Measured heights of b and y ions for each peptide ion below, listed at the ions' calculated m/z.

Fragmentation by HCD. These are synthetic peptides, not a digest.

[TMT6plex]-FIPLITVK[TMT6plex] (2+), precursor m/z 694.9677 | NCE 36
[376.276] 370 [y_1]
[377.239] 999 [b_1]
[475.344] 140 [y_2]
[490.323] 879 [b_2]
[576.392] 320 [y_3]
[587.375] 30 [b_3]
[689.476] 160 [y_4]
[700.460] 160 [b_4]
[802.560] 60 [y_5]
[813.544] 110 [b_5]
[899.613] 989 [y_6]
[914.591] 70 [b_6]
[1012.697] 110 [y_7]
[1013.660] 80 [b_7]

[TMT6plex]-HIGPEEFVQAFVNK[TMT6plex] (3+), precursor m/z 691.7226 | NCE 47
[184.118] 10 [b_1++]
[240.660] 20 [b_2++]
[269.171] 150 [b_3++]
[317.697] 70 [b_4++]
[367.229] 999 [b_1]
[376.276] 400 [y_1]
[382.219] 539 [b_5++]
[446.740] 789 [b_6++]
[480.313] 500 [b_2]
[490.319] 509 [y_2]
[520.274] 140 [b_7++]
[537.335] 579 [b_3]
[589.387] 230 [y_3]
[736.456] 120 [y_4]
[763.430] 120 [b_5]
[807.493] 60 [y_5]
[892.473] 180 [b_6]
[935.551] 20 [y_6]
[1039.541] 60 [b_7]
[1138.609] 20 [b_8]

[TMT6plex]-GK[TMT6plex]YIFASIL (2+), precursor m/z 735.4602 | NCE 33
[245.186] 40 [y_2]
[460.802] 150 [b_4++]
[534.336] 260 [b_5++]
[569.855] 410 [b_6++]
[613.371] 999 [b_7++]
[669.913] 340 [b_8++]
[807.513] 10 [b_3]
[920.597] 20 [b_4]
[1067.665] 20 [b_5]
[1138.703] 20 [b_6]
[1225.734] 20 [b_7]

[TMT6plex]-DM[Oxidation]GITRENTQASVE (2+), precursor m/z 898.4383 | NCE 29
[148.060] 110 [y_1]
[247.129] 160 [y_2]
[334.161] 50 [y_3]
[345.197] 839 [b_1]
[492.233] 50 [b_2]
[524.768] 40 [b_7++]
[632.314] 80 [b_9++]
[662.338] 100 [b_4]
[696.343] 370 [b_10++]
[731.862] 519 [b_11++]
[775.378] 999 [b_12++]
[824.912] 809 [b_13++]
[1033.491] 80 [y_9]
[1134.539] 90 [y_10]
[1304.644] 130 [y_12]
[1451.679] 170 [y_13]

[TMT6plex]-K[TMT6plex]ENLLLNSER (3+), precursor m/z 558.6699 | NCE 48
[175.119] 809 [y_1]
[294.218] 100 [b_1++]
[304.162] 80 [y_2]
[358.739] 390 [b_2++]
[391.194] 80 [y_3]
[415.760] 999 [b_3++]
[472.302] 490 [b_4++]
[505.237] 100 [y_4]
[528.845] 240 [b_5++]
[585.387] 40 [b_6++]
[587.428] 30 [b_1]
[618.321] 110 [y_5]
[642.408] 20 [b_7++]
[716.471] 20 [b_2]
[731.405] 70 [y_6]
[830.514] 50 [b_3]
[844.489] 30 [y_7]
[943.598] 20 [b_4]
[958.532] 40 [y_8]
[1087.574] 20 [y_9]

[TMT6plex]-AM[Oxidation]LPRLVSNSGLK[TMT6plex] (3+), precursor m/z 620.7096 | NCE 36
[301.207] 411 [b_1]
[317.210] 59 [y_4++]
[376.276] 999 [y_1]
[407.744] 176 [b_5++]
[448.243] 147 [b_2]
[464.286] 29 [b_6++]
[489.360] 294 [y_2]
[513.820] 118 [b_7++]
[546.381] 588 [y_3]
[557.336] 264 [b_8++]
[561.327] 411 [b_3]
[633.413] 558 [y_4]
[650.401] 705 [y_10++]
[706.943] 382 [y_11++]
[742.926] 147 [b_12++]
[747.456] 353 [y_5]
[780.461] 88 [y_12++]
[814.481] 235 [b_5]
[834.488] 911 [y_6]
[933.557] 235 [y_7]
[1046.641] 206 [y_8]
[1484.846] 176 [b_12]

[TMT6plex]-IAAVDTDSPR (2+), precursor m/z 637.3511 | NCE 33
[175.119] 110 [y_1]
[272.172] 90 [y_2]
[343.254] 310 [b_1]
[359.204] 999 [y_3]
[414.291] 180 [b_2]
[485.328] 130 [b_3]
[575.278] 569 [y_5]
[584.397] 120 [b_4]
[690.305] 40 [y_6]
[699.424] 559 [b_5]
[789.374] 50 [y_7]
[800.472] 30 [b_6]
[860.411] 100 [y_8]
[915.498] 559 [b_7]
[931.448] 310 [y_9]
[1002.531] 150 [b_8]

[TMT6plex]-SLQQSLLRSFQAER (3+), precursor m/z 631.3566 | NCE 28
[175.119] 999 [y_1]
[304.162] 40 [y_2]
[317.202] 90 [b_1]
[375.199] 40 [y_3]
[430.286] 110 [b_2]
[503.257] 40 [y_4]
[558.345] 170 [b_3]
[578.356] 150 [b_8++]
[621.872] 80 [b_9++]
[650.326] 90 [y_5]
[686.403] 60 [b_4]
[695.406] 70 [b_10++]
[737.358] 170 [y_6]
[759.435] 190 [b_11++]
[773.435] 100 [b_5]
[794.954] 140 [b_12++]
[859.475] 519 [b_13++]
[886.520] 50 [b_6]